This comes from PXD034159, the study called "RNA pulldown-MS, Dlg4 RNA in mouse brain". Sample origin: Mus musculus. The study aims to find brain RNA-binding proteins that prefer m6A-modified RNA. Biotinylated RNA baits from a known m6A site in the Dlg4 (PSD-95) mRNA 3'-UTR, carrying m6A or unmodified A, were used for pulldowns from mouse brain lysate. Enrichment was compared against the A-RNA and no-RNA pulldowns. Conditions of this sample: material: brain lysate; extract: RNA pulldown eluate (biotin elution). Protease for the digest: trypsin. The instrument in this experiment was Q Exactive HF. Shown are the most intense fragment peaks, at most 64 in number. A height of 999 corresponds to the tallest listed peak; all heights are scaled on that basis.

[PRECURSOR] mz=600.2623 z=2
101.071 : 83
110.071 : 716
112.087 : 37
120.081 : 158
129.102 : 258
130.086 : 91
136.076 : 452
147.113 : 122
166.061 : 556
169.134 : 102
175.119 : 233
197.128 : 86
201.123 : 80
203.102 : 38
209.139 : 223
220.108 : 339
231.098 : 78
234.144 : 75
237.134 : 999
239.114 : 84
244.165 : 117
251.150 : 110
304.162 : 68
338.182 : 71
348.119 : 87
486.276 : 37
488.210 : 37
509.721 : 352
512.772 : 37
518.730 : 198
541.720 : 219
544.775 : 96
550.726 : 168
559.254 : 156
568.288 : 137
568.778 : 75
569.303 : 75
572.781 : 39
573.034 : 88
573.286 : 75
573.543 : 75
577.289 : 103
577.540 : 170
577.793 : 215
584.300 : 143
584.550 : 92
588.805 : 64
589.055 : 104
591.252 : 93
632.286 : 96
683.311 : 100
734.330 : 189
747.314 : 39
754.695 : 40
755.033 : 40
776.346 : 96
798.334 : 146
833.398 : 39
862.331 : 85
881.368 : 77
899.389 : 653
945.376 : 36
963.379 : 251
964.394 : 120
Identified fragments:
immonium H: 110.071
immonium R-NH3: 112.087
immonium F: 120.081
immonium Y: 136.076
y1+: 175.119
a2+: 209.139
b2+: 237.134
b3+: 338.182
y8-CH4SO++: 518.730
y8-H2O++: 541.720
y8++: 550.726
y4-CH4SO+: 568.288
precursor-H2O++: 591.252
y4+: 632.286
y5-CH4SO+: 683.311
y5+: 747.314
y6+: 862.331
y7-CH4SO+: 899.389
y7-H2O+: 945.376
y7+: 963.379
Plausible peptides: {"VHTDDFYM[Oxidation]R": "high, 99%"}
PTMs: oxidation on M8 | Elemental formula: C52H74N14O17S | Error: +1.9 ppm | Intensity explained: 49% | Backbone bonds with an ion: 6 of 8 | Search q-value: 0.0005 | Source protein: Signal-induced proliferation-associated 1-like protein 1 (Sipa1l1, Q8C0T5) | Protein positions: 29-37 | Species: Mus musculus | Stretches of unproven order: F6-M8